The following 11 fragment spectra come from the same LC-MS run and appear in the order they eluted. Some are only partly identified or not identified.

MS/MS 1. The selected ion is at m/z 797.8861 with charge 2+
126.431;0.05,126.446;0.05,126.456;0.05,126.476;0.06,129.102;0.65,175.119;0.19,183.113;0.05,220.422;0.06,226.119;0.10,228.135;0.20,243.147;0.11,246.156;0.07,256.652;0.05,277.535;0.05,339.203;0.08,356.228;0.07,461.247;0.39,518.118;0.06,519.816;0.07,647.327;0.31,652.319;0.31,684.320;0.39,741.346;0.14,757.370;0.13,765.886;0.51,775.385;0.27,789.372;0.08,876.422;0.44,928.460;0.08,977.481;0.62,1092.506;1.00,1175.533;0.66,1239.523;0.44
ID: INKM(+15.99)DTTQWSQAR, probability 0.99
Matched peaks:
m/z 175.119: y1
m/z 228.135: b2
m/z 243.147: internal-NK
m/z 246.156: y2
m/z 339.203: b3-NH3
m/z 356.228: b3
m/z 461.247: y4
m/z 647.327: y5
m/z 652.319: y11-CH4SO++
m/z 684.320: y11++
m/z 741.346: y12++
m/z 757.370: y6-H2O
m/z 765.886: p-CH4SO++
m/z 775.385: y6
m/z 789.372: p-NH3++
m/z 977.481: y8
m/z 1092.506: y9

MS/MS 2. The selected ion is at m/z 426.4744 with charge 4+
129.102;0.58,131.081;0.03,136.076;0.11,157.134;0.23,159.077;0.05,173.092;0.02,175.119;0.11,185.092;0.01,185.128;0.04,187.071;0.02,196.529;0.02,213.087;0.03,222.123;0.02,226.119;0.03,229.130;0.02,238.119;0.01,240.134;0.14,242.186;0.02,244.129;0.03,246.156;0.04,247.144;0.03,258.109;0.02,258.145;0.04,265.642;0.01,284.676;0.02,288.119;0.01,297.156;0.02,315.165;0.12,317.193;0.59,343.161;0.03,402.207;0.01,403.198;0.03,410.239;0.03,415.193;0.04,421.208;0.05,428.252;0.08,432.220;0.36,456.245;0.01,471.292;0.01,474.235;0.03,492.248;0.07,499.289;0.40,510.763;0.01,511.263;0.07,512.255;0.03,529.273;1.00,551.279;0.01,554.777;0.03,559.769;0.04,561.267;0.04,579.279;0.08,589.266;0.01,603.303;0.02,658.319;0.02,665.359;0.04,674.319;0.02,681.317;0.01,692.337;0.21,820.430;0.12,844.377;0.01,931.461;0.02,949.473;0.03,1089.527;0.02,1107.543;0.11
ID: ALKDAPSAEKYPN(+0.98)AAR, probability 0.99
Matched peaks:
m/z 131.081: internal-SA-CO
m/z 136.076: immonium Y
m/z 157.134: a2
m/z 159.077: internal-SA
m/z 175.119: y1
m/z 185.092: internal-PS
m/z 185.128: b2
m/z 187.071: internal-DA
m/z 213.087: internal-PN(+0.98)
m/z 229.130: y2-NH3
m/z 240.134: internal-EK-H2O
m/z 242.186: internal-LK
m/z 244.129: internal-KD
m/z 246.156: y2
m/z 258.109: internal-N(+0.98)AA
m/z 258.145: internal-EK
m/z 288.119: internal-SAE
m/z 315.165: internal-KDA
m/z 317.193: y3
m/z 402.207: y11+++
m/z 403.198: internal-EKY-H2O
m/z 410.239: b4-H2O
m/z 415.193: y4-NH3
m/z 421.208: internal-EKY
m/z 428.252: b4
m/z 432.220: y4
m/z 471.292: a5
m/z 492.248: internal-AEKY
m/z 499.289: b5
m/z 510.763: y9++
m/z 529.273: y5
m/z 665.359: b7-H2O
m/z 692.337: y6
m/z 820.430: y7
m/z 931.461: y8-H2O
m/z 949.473: y8
m/z 1089.527: y10-H2O
m/z 1107.543: y10

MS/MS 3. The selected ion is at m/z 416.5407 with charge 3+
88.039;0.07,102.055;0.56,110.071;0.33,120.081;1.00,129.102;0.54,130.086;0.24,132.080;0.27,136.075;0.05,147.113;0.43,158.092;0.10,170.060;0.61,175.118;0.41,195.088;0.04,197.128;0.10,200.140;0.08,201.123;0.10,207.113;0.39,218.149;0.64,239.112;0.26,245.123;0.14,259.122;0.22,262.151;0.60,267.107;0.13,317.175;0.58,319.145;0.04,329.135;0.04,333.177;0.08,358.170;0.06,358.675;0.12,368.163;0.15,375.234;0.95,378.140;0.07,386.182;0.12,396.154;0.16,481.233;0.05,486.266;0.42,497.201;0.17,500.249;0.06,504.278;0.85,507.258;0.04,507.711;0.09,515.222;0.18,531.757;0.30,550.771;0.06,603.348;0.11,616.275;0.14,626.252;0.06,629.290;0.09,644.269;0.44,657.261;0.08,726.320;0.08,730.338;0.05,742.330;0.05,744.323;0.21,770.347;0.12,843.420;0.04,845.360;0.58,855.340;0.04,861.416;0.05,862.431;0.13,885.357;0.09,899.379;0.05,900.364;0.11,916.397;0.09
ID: FTHEEVELSR via the M+1 peak, probability 0.99
Matched peaks:
m/z 102.055: immonium E
m/z 110.071: immonium H
m/z 120.081: immonium F
m/z 158.092: y1-NH3
m/z 175.118: y1
m/z 245.123: y2-NH3
m/z 262.151: y2
m/z 375.234: y3
m/z 378.140: internal-HEE-H2O
m/z 386.182: b3
m/z 396.154: internal-HEE
m/z 486.266: y4-H2O
m/z 497.201: internal-THEE
m/z 504.278: y4
m/z 515.222: b4
m/z 603.348: y5
m/z 616.275: a5
m/z 626.252: b5-H2O
m/z 644.269: b5
m/z 843.420: y7-H2O

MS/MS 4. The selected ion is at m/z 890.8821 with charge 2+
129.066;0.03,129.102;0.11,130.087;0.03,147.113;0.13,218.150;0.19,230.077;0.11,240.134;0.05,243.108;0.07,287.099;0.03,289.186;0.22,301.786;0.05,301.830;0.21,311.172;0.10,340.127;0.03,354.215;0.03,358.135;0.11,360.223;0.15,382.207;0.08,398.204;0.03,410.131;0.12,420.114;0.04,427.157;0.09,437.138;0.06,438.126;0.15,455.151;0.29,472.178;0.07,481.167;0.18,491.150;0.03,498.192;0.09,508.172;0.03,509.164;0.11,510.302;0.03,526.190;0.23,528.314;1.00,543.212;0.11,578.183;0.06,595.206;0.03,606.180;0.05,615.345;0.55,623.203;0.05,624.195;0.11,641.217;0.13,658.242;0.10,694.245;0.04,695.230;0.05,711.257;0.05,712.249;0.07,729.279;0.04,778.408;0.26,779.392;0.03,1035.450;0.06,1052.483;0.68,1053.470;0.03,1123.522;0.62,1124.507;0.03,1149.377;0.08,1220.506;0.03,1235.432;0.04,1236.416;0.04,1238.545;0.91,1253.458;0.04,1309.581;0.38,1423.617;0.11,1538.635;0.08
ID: AGNDNADAC(+57.02)NYSPAAAAK, probability 0.99
Matched peaks:
m/z 129.066: b2
m/z 129.102: y1-H2O
m/z 130.087: y1-NH3
m/z 147.113: y1
m/z 218.150: y2
m/z 230.077: internal-ND
m/z 240.134: internal-PAA
m/z 243.108: b3
m/z 287.099: internal-GND
m/z 289.186: y3
m/z 311.172: internal-PAAA
m/z 340.127: b4-H2O
m/z 358.135: b4
m/z 360.223: y4
m/z 382.207: internal-PAAAA
m/z 455.151: b5-NH3
m/z 472.178: b5
m/z 526.190: b6-NH3
m/z 528.314: y6
m/z 543.212: b6
m/z 615.345: y7
m/z 641.217: b7-NH3
m/z 658.242: b7
m/z 712.249: b8-NH3
m/z 729.279: b8
m/z 778.408: y8
m/z 1035.450: y10-NH3
m/z 1052.483: y10
m/z 1123.522: y11
m/z 1235.432: b12-H2O
m/z 1236.416: b12-NH3
m/z 1238.545: y12
m/z 1253.458: b12
m/z 1309.581: y13
m/z 1423.617: y14

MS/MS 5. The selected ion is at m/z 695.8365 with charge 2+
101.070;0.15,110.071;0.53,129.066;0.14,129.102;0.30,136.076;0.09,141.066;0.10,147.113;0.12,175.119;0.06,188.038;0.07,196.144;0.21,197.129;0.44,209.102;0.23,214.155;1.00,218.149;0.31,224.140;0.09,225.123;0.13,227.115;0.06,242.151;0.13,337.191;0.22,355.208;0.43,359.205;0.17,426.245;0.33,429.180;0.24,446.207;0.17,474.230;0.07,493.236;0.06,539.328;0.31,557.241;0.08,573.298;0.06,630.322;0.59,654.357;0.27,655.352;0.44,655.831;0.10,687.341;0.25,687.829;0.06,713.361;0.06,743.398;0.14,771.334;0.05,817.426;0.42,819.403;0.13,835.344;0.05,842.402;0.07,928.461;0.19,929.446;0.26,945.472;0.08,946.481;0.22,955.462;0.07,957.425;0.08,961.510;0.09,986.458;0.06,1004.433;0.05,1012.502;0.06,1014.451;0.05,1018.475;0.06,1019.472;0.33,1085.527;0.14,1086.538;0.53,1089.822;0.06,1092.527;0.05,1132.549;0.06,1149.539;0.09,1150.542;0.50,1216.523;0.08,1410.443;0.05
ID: QIGM(+15.99)QYDLAHAK, probability 0.90
Matched peaks:
m/z 101.070: a1
m/z 110.071: immonium H
m/z 129.102: y1-H2O
m/z 136.076: immonium Y
m/z 147.113: y1
m/z 209.102: internal-AH
m/z 214.155: a2
m/z 218.149: y2
m/z 224.140: b2-H2O
m/z 225.123: b2-NH3
m/z 242.151: b2
m/z 355.208: y3
m/z 426.245: y4
m/z 429.180: b4-NH3
m/z 446.207: b4
m/z 539.328: y5
m/z 557.241: b5-NH3
m/z 654.357: y6
m/z 687.341: p-NH3++
m/z 817.426: y7
m/z 928.461: y8-NH3
m/z 945.472: y8
m/z 1018.475: b9-H2O
m/z 1092.527: y9
m/z 1149.539: y10

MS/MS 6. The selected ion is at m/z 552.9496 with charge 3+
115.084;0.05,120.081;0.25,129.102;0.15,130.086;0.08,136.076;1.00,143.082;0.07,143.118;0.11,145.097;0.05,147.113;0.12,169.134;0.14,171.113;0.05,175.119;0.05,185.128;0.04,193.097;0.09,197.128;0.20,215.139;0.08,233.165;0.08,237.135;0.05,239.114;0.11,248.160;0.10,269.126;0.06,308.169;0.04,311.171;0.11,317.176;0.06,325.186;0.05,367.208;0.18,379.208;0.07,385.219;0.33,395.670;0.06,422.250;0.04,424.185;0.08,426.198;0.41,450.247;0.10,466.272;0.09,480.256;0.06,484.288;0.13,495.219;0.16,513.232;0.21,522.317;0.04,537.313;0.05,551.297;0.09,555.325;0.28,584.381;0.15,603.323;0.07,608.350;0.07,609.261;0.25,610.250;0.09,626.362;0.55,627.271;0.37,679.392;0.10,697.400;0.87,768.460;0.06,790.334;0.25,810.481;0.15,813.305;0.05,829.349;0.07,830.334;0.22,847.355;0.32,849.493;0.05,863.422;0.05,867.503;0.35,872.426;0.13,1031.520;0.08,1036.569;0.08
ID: (+26.02)-LGNDSNYGLAAAVHTK, probability 0.90
Matched peaks:
m/z 129.102: y1-H2O
m/z 130.086: y1-NH3
m/z 136.076: immonium Y
m/z 143.082: internal-AA
m/z 143.118: internal-GL-CO
m/z 147.113: y1
m/z 169.134: a2
m/z 171.113: internal-GL
m/z 185.128: internal-LA
m/z 197.128: b2
m/z 237.135: internal-VH
m/z 239.114: internal-HT
m/z 248.160: y2
m/z 308.169: internal-AVH
m/z 311.171: b3
m/z 367.208: y3-H2O
m/z 379.208: internal-AAVH
m/z 385.219: y3
m/z 426.198: b4
m/z 466.272: y4-H2O
m/z 484.288: y4
m/z 495.219: b5-H2O
m/z 513.232: b5
m/z 537.313: y5-H2O
m/z 555.325: y5
m/z 608.350: y6-H2O
m/z 609.261: b6-H2O
m/z 610.250: b6-NH3
m/z 626.362: y6
m/z 627.271: b6
m/z 679.392: y7-H2O
m/z 697.400: y7
m/z 790.334: b7
m/z 810.481: y8
m/z 829.349: b8-H2O
m/z 830.334: b8-NH3
m/z 847.355: b8
m/z 849.493: y9-H2O
m/z 867.503: y9

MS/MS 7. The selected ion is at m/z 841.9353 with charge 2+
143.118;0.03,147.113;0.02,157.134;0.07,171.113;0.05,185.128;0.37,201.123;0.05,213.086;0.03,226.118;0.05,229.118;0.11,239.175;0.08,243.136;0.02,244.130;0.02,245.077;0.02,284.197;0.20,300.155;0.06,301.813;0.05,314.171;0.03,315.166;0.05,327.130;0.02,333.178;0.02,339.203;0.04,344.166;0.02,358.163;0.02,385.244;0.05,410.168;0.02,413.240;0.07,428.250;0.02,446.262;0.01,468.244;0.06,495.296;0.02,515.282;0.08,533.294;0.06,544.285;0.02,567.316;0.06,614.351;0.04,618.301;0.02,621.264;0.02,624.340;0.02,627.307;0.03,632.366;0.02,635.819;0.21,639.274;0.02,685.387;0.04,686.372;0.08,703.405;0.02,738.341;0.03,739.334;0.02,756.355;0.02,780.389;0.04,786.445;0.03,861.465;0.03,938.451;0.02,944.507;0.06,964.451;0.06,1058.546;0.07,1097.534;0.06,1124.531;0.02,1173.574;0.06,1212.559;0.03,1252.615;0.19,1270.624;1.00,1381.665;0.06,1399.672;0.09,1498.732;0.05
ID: IAVEPDNTGTAVSLAD(-18.01)K, probability 0.55; or IAVEPDNT(-18.01)GTAVSLADK, probability 0.25; or IAVEPDNTGT(-18.01)AVSLADK, probability 0.05; or anything else, probability 0.15
Matched peaks, assuming the first:
m/z 143.118: internal-AV-CO
m/z 147.113: y1
m/z 157.134: a2
m/z 171.113: internal-AV
m/z 185.128: b2
m/z 201.123: internal-SL
m/z 213.086: internal-PD
m/z 226.118: y2-H2O
m/z 229.118: internal-VE
m/z 244.130: y2
m/z 284.197: b3
m/z 300.155: internal-AVE
m/z 315.166: y3
m/z 327.130: internal-PDN
m/z 385.244: a4
m/z 413.240: b4
m/z 428.250: y4
m/z 515.282: y5
m/z 614.351: y6
m/z 627.307: y13-NH3++
m/z 635.819: y13++
m/z 685.387: y7
m/z 944.507: y10
m/z 1058.546: y11
m/z 1173.574: y12
m/z 1252.615: y13-H2O
m/z 1270.624: y13
m/z 1381.665: y14-H2O
m/z 1399.672: y14
m/z 1498.732: y15

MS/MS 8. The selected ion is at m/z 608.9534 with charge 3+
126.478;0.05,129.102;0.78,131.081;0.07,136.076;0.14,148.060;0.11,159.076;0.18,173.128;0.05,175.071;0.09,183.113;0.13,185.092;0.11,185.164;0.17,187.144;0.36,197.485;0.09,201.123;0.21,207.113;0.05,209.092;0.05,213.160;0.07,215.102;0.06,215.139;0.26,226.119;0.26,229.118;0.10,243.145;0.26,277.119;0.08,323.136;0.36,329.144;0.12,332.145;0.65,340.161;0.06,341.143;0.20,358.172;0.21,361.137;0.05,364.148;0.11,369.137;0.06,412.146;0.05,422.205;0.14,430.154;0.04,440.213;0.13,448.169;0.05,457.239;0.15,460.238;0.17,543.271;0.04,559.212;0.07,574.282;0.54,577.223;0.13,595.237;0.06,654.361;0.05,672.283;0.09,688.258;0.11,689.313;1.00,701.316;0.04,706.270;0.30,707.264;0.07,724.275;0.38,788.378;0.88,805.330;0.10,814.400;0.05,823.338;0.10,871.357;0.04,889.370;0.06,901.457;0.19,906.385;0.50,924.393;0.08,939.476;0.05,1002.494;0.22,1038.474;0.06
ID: TGN(+0.98)SSFEVTLVDNKPSE, probability 0.95
Matched peaks:
m/z 131.081: a2
m/z 148.060: y1
m/z 159.076: b2
m/z 173.128: internal-VT-CO
m/z 175.071: internal-SS
m/z 183.113: internal-VT-H2O
m/z 185.092: internal-PS
m/z 185.164: internal-LV-CO
m/z 187.144: internal-TL-CO
m/z 201.123: internal-VT
m/z 213.160: internal-LV
m/z 215.102: internal-VD
m/z 215.139: internal-TL
m/z 229.118: internal-EV
m/z 243.145: internal-NK
m/z 277.119: internal-FE
m/z 329.144: internal-VDN
m/z 332.145: y3
m/z 358.172: internal-DNK
m/z 361.137: b4
m/z 364.148: internal-SFE
m/z 430.154: b5-H2O
m/z 448.169: b5
m/z 457.239: internal-VDNK
m/z 460.238: y4
m/z 574.282: y5
m/z 577.223: b6-H2O
m/z 595.237: b6
m/z 672.283: y6-NH3
m/z 689.313: y6
m/z 706.270: b7-H2O
m/z 707.264: b7-NH3
m/z 724.275: b7
m/z 788.378: y7
m/z 805.330: b8-H2O
m/z 823.338: b8
m/z 901.457: y8
m/z 906.385: b9-H2O
m/z 924.393: b9
m/z 1002.494: y9

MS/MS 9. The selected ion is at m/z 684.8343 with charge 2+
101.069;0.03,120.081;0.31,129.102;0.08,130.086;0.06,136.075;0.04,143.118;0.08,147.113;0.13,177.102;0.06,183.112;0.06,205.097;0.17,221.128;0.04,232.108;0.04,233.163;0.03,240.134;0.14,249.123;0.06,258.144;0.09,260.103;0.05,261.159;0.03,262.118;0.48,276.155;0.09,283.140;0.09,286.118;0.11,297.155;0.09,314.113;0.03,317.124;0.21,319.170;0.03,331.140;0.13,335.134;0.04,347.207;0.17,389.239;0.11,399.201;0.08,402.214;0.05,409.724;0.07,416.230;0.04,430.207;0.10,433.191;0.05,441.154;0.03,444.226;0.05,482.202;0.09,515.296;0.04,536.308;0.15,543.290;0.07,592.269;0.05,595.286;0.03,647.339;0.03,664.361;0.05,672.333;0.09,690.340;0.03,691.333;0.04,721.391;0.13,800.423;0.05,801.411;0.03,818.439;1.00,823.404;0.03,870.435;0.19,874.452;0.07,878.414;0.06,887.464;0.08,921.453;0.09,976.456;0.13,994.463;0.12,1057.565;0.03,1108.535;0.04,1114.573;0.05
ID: unidentified

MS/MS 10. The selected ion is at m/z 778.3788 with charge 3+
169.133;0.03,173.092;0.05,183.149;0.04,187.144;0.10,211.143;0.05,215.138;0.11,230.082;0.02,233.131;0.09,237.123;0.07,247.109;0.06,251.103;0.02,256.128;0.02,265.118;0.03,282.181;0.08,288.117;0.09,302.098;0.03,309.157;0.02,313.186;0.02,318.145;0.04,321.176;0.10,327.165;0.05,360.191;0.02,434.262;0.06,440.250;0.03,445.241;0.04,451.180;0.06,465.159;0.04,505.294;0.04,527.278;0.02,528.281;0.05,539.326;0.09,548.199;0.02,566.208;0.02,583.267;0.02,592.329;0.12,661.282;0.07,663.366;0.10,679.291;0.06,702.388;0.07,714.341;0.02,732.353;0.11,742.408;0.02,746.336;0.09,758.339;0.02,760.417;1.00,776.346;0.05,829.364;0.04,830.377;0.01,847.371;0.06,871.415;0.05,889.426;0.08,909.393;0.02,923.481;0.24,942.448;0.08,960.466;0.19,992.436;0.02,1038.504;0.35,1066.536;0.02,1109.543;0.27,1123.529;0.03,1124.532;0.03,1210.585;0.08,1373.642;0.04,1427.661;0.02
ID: ITYN(+0.98)GEPLAYTADYPASALSSK, probability 0.95
Matched peaks:
m/z 173.092: internal-TA
m/z 183.149: internal-PL-CO
m/z 187.144: a2
m/z 211.143: internal-PL
m/z 215.138: b2
m/z 237.123: internal-TY-CO
m/z 247.109: internal-TY-H2O
m/z 256.128: internal-PAS
m/z 265.118: internal-TY
m/z 282.181: internal-PLA
m/z 288.117: internal-TAD
m/z 302.098: internal-N(+0.98)GE
m/z 321.176: y3
m/z 327.165: internal-PASA
m/z 360.191: b3-H2O
m/z 434.262: y4
m/z 440.250: internal-PASAL
m/z 445.241: internal-PLAY
m/z 451.180: internal-YTAD
m/z 465.159: internal-YN(+0.98)GE
m/z 505.294: y5
m/z 527.278: internal-PASALS
m/z 592.329: y6
m/z 661.282: b6-H2O
m/z 663.366: y7
m/z 679.291: b6
m/z 714.341: y14-NH3++
m/z 742.408: y8-H2O
m/z 758.339: b7-H2O
m/z 760.417: y8
m/z 776.346: b7
m/z 871.415: b8-H2O
m/z 889.426: b8
m/z 923.481: y9
m/z 942.448: b9-H2O
m/z 960.466: b9
m/z 1038.504: y10
m/z 1109.543: y11
m/z 1123.529: b10
m/z 1124.532: b10 13C
m/z 1210.585: y12
m/z 1373.642: y13
m/z 1427.661: y14-NH3

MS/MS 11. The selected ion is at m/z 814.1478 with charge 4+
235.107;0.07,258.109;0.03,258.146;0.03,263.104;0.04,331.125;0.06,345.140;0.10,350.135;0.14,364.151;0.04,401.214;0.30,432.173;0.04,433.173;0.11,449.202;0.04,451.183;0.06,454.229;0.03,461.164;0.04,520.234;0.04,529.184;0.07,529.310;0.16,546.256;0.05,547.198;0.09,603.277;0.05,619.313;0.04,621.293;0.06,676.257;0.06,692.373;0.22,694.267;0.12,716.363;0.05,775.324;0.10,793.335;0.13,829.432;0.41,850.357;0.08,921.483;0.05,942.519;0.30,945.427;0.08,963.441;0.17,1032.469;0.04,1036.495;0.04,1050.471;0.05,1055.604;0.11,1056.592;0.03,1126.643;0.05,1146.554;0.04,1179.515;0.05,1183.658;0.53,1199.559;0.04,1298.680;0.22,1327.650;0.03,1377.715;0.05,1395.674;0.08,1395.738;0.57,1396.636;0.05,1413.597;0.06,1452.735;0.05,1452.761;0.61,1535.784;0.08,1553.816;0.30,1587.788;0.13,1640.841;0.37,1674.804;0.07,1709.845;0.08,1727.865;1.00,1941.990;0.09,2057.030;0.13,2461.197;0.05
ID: SEQSDFVGLSFDTISSTGPN(+0.98)GAIIHYKPER, probability 0.99
Matched peaks:
m/z 235.107: internal-SF
m/z 258.109: internal-EQ
m/z 258.146: internal-GLS
m/z 263.104: internal-DF
m/z 331.125: internal-QSD
m/z 345.140: b3
m/z 350.135: internal-SDF
m/z 364.151: internal-FDT
m/z 401.214: y3
m/z 432.173: b4
m/z 449.202: internal-SDFV
m/z 451.183: internal-SFDT
m/z 454.229: internal-PN(+0.98)GAI
m/z 529.184: b5-H2O
m/z 529.310: y4
m/z 547.198: b5
m/z 676.257: b6-H2O
m/z 692.373: y5
m/z 694.267: b6
m/z 775.324: b7-H2O
m/z 793.335: b7
m/z 829.432: y6
m/z 850.357: b8
m/z 942.519: y7
m/z 945.427: b9-H2O
m/z 963.441: b9
m/z 1032.469: b10-H2O
m/z 1050.471: b10
m/z 1055.604: y8
m/z 1126.643: y9
m/z 1183.658: y10
m/z 1298.680: y11
m/z 1377.715: y12-H2O
m/z 1395.738: y12
m/z 1452.761: y13
m/z 1535.784: y14-H2O
m/z 1553.816: y14
m/z 1640.841: y15
m/z 1709.845: y16-H2O
m/z 1727.865: y16
m/z 1941.990: y18
m/z 2057.030: y19

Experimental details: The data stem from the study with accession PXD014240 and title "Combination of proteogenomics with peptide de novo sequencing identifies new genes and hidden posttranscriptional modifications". The biological material was derived from Sordaria macrospora. Experimental condition: strain: R19027 (wild type); genotype: wild type; genome: PRJNA391581; material: mycelium; time: 7 days; medium: BMM liquid medium; method: trypsin digestion, pH 8. Protease for the digest: trypsin.